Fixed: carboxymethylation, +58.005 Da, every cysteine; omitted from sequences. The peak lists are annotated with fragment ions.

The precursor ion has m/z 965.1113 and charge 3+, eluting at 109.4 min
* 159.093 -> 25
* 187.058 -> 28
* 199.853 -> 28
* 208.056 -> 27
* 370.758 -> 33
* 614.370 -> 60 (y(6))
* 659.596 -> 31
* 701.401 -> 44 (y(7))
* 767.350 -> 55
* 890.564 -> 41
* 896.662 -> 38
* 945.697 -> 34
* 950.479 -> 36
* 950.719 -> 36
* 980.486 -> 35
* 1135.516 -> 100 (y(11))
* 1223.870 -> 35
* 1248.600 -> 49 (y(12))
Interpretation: LDNLHSCFCALQALIDSCASPASLAR - low
Measured neutral mass: 2892.312 Da

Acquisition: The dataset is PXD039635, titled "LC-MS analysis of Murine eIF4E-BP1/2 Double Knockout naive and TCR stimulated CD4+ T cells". Organism(s): Mus musculus. Proteins were digested with trypsin. MS/MS acquired on Orbitrap Fusion.